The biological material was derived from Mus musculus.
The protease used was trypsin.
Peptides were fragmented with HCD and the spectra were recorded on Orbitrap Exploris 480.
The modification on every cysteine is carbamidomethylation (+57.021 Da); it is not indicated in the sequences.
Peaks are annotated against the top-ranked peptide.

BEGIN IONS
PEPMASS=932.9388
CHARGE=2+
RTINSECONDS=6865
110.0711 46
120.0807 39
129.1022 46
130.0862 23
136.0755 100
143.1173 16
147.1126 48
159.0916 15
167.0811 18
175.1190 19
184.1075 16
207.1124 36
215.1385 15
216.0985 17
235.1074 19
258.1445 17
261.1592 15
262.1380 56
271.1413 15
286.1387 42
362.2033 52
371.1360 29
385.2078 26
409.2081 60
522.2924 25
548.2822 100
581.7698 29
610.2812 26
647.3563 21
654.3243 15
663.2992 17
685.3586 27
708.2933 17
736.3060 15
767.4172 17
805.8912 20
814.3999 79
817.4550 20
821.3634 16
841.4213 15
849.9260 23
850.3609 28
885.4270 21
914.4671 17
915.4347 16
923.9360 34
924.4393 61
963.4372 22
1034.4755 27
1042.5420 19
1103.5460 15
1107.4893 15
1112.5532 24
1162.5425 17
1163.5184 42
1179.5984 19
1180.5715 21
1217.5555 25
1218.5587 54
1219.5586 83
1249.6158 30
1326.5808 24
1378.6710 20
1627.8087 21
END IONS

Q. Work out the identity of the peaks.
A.
136.0755 imm(Y)
548.2822 y_9-NH3 2+
814.3999 y_6
924.4393 precursor-NH3 2+
409.2081 y_3
262.1380 y_2
147.1126 y_1
129.1022 y_1-H2O
110.0711 imm(H)
1163.5184 b_11-NH3
120.0807 imm(F)
923.9360 precursor-H2O 2+
1249.6158 y_10
371.1360 b_4-NH3
581.7698 b_11-H2O 2+
850.3609 b_8-NH3
685.3586 y_5
1034.4755 b_10-NH3
522.2924 y_4
1112.5532 y_9
1326.5808 b_12-NH3
130.0862 y_1-NH3
963.4372 b_9-NH3
885.4270 y_7
1378.6710 y_11
663.2992 b_12-H2O 2+
1162.5425 b_11-H2O
261.1592 int(LF)
736.3060 b_7-NH3

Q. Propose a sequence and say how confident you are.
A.
  QMGAVEHNLAEYLFDK: 90%

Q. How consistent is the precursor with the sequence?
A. The expected m/z is 932.9485, making the error -10.4 ppm.

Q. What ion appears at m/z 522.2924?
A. m/z 522.2924, ion y_4, the last 4 residues (LFDK), charge 1+.

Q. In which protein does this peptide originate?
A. Ferritin heavy polypeptide-like 17E (Fthl17e, Q99MX2), residues 157 to 172; number of other genes with the same peptide: 2.

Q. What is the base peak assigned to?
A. At m/z 136.0755 the ion is imm(Y), which denotes the immonium ion of tyrosine.